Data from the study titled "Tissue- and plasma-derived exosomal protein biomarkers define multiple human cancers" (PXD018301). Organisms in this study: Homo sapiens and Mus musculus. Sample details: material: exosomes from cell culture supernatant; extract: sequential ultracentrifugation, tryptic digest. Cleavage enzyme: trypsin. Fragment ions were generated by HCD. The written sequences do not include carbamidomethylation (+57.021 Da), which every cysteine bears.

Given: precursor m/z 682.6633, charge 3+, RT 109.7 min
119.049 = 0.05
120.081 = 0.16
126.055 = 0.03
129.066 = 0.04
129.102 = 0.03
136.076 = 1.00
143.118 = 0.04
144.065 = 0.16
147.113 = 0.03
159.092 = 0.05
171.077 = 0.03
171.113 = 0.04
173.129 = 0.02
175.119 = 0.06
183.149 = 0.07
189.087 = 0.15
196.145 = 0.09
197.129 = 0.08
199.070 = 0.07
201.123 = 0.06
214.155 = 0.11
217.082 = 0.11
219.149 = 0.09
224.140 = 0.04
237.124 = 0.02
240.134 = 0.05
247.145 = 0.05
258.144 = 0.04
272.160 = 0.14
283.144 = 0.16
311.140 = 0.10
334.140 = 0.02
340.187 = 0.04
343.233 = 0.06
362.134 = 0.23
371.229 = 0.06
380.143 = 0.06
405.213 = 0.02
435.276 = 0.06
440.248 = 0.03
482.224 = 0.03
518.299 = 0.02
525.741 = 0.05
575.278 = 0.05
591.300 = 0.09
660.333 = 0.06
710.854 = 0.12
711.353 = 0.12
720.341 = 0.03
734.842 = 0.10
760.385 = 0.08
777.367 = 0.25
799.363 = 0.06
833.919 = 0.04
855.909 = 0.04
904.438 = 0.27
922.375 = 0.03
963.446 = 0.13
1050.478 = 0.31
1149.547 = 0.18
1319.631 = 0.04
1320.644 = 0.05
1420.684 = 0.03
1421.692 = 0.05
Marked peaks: 120.08 (imm(F)), 129.10 (y(1)-H2O), 136.08 (imm(Y)), 143.12 (internal GI-CO), 147.11 (y(1)), 159.09 (imm(W)), 171.11 (internal GI), 173.13 (internal VT-CO), 189.09 (a(2)), 199.07 (b(2)-H2O), 201.12 (internal VT), 217.08 (b(2)), 219.15 (internal FV-CO), 240.13 (internal VTG-H2O), 247.15 (internal FV), 258.14 (internal VTG), 272.16 (internal TGI), 283.14 (internal YF-CO), 311.14 (internal YF), 362.13 (b(3)-H2O), 371.23 (internal VTGI), 380.14 (b(3)), 405.21 (internal FVTG), 482.22 (y(8)(2+)), 525.74 (y(9)(2+)), 575.28 (y(10)(2+)), 591.30 (y(5)), 660.33 (y(12)(2+)), 710.85 (y(13)(2+)), 711.35 (y(13)(2+) 13C), 720.34 (y(6)), 760.39 (y(14)(2+)), 777.37 (y(7)), 833.92 (y(15)(2+)), 963.45 (y(8)), 1050.48 (y(9)), 1149.55 (y(10)), 1319.63 (y(12)), 1320.64 (y(12) 13C), 1420.68 (y(13)), 1421.69 (y(13) 13C)
Interpretation: DTYFVTGIVSWGEGCARK
How sure: very high, 99%
Molecular formula: C91H136N24O28S
Organism: Homo sapiens
Measured neutral mass: 2044.968 Da
Order not fixed by the main ion series: D1-T2, G7-I8, G14-R17